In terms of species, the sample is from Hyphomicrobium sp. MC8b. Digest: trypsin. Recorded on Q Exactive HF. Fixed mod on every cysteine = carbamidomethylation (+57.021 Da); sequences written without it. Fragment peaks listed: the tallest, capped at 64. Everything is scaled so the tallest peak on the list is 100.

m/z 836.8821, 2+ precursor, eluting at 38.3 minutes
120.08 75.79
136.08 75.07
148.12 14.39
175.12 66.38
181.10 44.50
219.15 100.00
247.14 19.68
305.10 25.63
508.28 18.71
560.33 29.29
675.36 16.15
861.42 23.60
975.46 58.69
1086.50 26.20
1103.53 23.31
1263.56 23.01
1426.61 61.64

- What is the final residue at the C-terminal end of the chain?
  It is arginine (R).

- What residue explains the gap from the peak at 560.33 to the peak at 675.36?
  Taking the difference yields 115.03, in agreement with aspartate (D), residue mass 115.03.

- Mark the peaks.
  - y(1), 175.12
- y(4), 560.33
- y(5), 675.36
- y(7), 861.42
- y(8), 975.46
- y(9), 1103.53
- y(10), 1263.56
- y(11), 1426.61
- b(2), 247.14
- y(9)-NH3, 1086.50
- a(2), 219.15
- imm. F, 120.08
- imm. Y, 136.08

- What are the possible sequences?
  FVYCQNGEDWAKR (prob. 0.99)

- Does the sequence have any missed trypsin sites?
  Missed sites: 1, after K12.

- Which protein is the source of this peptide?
  DEAD-box ATP-dependent RNA helicase RhpA (HYPDE_35323, N0BE01, Hyphomicrobium denitrificans), residues 224 to 236.

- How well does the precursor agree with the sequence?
  From the calculated m/z, 836.8805, an error of +2.0 ppm follows.

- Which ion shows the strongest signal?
  That's a(2) at m/z 219.15, in other words the first 2 residues (FV), charge 1+, minus CO.